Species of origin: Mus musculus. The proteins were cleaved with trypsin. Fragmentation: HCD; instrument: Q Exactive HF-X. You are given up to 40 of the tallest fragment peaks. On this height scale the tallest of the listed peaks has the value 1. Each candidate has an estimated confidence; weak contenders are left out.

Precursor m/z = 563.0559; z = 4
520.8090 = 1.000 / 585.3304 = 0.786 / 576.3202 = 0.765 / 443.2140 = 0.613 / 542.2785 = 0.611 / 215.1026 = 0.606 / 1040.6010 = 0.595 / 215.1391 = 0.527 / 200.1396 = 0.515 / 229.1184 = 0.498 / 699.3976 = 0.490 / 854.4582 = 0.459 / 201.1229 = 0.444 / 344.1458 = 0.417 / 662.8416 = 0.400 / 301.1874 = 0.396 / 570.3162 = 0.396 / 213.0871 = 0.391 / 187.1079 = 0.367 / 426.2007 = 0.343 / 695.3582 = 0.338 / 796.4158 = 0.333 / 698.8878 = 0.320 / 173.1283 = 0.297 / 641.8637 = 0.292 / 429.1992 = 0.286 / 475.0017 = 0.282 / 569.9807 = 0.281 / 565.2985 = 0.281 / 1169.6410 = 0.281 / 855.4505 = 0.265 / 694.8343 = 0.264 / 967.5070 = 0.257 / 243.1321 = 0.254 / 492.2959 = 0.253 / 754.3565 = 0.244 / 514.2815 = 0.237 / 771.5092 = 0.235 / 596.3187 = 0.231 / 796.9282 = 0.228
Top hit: VDIDVPDVNIEGPDTKLKGPK
Estimated confidence: firm
Modifications: none; Formula: C99H165N25O34; Calculated mass: 2248.1951 Da; Precursor mass error: -0.3 ppm; Bonds covered: 11 of 20; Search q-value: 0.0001; Protein match: AHNAK nucleoprotein (Ahnak, E9Q616); Position in protein: 1539-1559; Species: Mus musculus; Residues the ladder does not order: V1-D2, I3-D4, P6-D7, P13-D14, T15-K18, G19-K21
Peak labels: 187.1079 a(2) | 201.1229 int(DI-CO) | 213.0871 int(PD) | 215.1026 b(2) | 215.1391 int(IE-CO) | 229.1184 int(DI) | 243.1321 int(IE) | 301.1874 y(3) | 344.1458 int(DID) | 443.2140 b(4) | 492.2959 y(9)²⁺ | 514.2815 a(5) | 520.8090 y(10)²⁺ | 542.2785 b(5) | 569.9807 y(16)³⁺ | 570.3162 y(16)³⁺ isotope | 576.3202 y(11)-H2O²⁺ | 585.3304 y(11)²⁺ | 641.8637 y(12)²⁺ | 698.8878 y(13)²⁺ | 754.3565 b(7) | 771.5092 y(7) | 796.9282 y(15)-H2O²⁺ | 854.4582 y(16)²⁺ | 1040.6010 y(10) | 1169.6410 y(11)